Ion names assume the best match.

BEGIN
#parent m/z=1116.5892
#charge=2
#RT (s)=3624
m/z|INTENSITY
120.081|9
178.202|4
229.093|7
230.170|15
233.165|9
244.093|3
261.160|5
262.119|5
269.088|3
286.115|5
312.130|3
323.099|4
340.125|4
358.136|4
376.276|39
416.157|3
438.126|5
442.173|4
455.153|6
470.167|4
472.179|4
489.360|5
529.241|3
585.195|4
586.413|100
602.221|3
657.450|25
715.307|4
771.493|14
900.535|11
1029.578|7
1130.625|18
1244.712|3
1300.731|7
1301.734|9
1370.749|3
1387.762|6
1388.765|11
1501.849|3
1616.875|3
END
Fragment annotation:
y1 +K(tmt) 376.276
y2 +L 489.360
y3 +P 586.413
y4 +A 657.450
y5 +N 771.493
y6 +E 900.535
y7 +E 1029.578
y8 +T 1130.625
y10 +GI 1300.731
y11 +S 1387.762
b2 +IF 261.160
y11-NH3 1370.749
b5-NH3 529.241
b7-NH3 715.307
a2 233.165
int(NN) 229.093
int(EN) 244.093
int(FN) 262.119
int(NNG) 286.115
int(NGAD) 358.136
F immonium 120.081
whole tag 230.170
y10 M+1 1301.734
y11 M+1 1388.765
First choice: IFNNGADLSGITEENAPLK(tmt)
Probability: 99%
PTMs: a TMT 6/10/11-plex tag on K19
Formula: C95[13C]4H159N24[15N]O33
Observed mass: 2231.164 Da
Stretches of unproven order: I1-F2, N3-L8, G10-I11

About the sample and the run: Sample species: Mus musculus. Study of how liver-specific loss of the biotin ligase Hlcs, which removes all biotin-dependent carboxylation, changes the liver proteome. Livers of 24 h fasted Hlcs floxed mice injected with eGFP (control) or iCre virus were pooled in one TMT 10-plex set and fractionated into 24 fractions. Proteins were subjected to digestion with trypsin. Peptides were fragmented with HCD and the spectra were recorded on Orbitrap Fusion Lumos.